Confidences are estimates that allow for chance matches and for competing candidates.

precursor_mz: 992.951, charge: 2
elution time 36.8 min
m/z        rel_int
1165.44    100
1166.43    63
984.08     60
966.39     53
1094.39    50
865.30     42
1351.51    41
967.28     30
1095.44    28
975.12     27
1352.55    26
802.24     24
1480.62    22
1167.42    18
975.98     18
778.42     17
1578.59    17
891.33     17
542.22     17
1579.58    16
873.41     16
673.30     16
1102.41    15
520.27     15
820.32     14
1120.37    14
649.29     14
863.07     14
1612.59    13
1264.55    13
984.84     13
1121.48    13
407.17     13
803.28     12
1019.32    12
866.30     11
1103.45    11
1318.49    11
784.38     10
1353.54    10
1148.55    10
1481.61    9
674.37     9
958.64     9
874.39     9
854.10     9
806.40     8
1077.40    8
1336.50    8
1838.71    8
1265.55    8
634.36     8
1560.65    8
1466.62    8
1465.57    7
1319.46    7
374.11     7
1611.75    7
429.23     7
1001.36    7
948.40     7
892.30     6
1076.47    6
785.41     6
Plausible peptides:
  EMIMESVAQTSEELMEK (99%)
Calculated mass: 1983.8839 Da | Matched intensity: 81% | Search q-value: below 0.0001 | Precursor neutral mass: 1983.887 Da | Residues the ladder does not order: E1-M2, M15-E16
Peak identities: 374.11 (b(3)+); 407.17 (y(3)+); 520.27 (y(4)+); 634.36 (b(5)+); 649.29 (y(5)+); 778.42 (y(6)+); 802.24 (b(7)-H2O+); 803.28 (b(7)-H2O+ iso1); 806.40 (y(14)++); 820.32 (b(7)+); 863.07 (y(15)++); 865.30 (y(7)+); 866.30 (y(7)+ iso1); 873.41 (b(8)-H2O+); 874.39 (b(8)-H2O+ iso1); 891.33 (b(8)+); 892.30 (b(8)+ iso1); 948.40 (y(8)-H2O+); 966.39 (y(8)+); 967.28 (y(8)+ iso1); 984.08 (p-H2O++); 1001.36 (b(9)-H2O+); 1019.32 (b(9)+); 1076.47 (y(9)-H2O+); 1077.40 (y(9)-NH3+); 1094.39 (y(9)+); 1095.44 (y(9)+ iso1); 1102.41 (b(10)-H2O+); 1120.37 (b(10)+); 1148.55 (y(10)-NH3+); 1165.44 (y(10)+); 1166.43 (y(10)+ iso1); 1264.55 (y(11)+); 1265.55 (y(11)+ iso1); 1318.49 (b(12)-H2O+); 1336.50 (b(12)+); 1351.51 (y(12)+); 1352.55 (y(12)+ iso1); 1465.57 (b(13)+); 1466.62 (b(13)+ iso1); 1480.62 (y(13)+); 1481.61 (y(13)+ iso1); 1560.65 (b(14)-H2O+); 1578.59 (b(14)+); 1579.58 (b(14)+ iso1); 1611.75 (y(14)+); 1838.71 (b(16)+)

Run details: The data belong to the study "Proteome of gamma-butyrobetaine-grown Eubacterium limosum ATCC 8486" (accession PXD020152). Source species: Eubacterium limosum. Experimental condition: strain: ATCC 8486; genome: CP019962.1; material: cells; treatment: gamma-butyrobetaine as growth substrate; dose: 50 mM; medium: defined anaerobic low salt medium. Cleavage enzyme: trypsin. The peptides were measured on Orbitrap Fusion. The fragment scans are low resolution (about ±0.5 m/z).